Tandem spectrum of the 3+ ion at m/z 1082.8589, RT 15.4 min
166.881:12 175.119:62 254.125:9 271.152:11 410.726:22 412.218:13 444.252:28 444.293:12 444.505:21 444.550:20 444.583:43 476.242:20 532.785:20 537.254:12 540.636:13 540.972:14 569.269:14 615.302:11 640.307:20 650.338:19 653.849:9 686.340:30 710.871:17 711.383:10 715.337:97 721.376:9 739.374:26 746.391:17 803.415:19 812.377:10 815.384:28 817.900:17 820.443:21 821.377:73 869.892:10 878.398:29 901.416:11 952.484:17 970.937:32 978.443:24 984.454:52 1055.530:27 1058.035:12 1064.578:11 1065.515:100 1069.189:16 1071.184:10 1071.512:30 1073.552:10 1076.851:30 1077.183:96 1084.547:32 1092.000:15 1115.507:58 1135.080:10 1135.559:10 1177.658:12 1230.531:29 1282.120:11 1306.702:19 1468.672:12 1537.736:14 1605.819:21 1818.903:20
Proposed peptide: NRHEIAVMLLEGGANPDAKDHYEATAMHR
Confidence in the match: very strong, 99%
Next best: none found
PTMs: none
Formula: C137H216N44O44S2
Calculated monoisotopic mass: 3245.5458 Da
Error: +2.8 ppm
Matched intensity: 59%
Backbone bonds with an ion: 20 of 28
Organism: Homo sapiens
Fragment ions:
- 175.12: y1+
- 254.13: b2-NH3+
- 271.15: b2+
- 410.73: b7++
- 412.22: internal PDAK
- 476.24: b8++
- 532.79: b9++
- 537.25: b4+
- 615.30: y5+
- 650.34: b5+
- 653.85: b11++
- 686.34: y6+
- 710.87: b13++
- 715.34: y12++
- 721.38: b6+
- 746.39: b14++
- 803.42: b15++
- 812.38: y14-H2O++
- 815.38: y7+
- 820.44: b7+
- 821.38: y14++
- 869.89: y15-NH3++
- 878.40: y15++
- 970.94: y18++
- 978.44: y8+
- 1064.58: b9+
- 1076.85: p-H2O+++
- 1077.18: p-NH3+++
- 1092.00: y20++
- 1115.51: y9+
- 1177.66: b10+
- 1230.53: y10+
- 1306.70: b11+
- 1605.82: b15+

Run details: In terms of species, the sample is from Homo sapiens. Protein digestion was performed with trypsin. Which fragmentation method? HCD.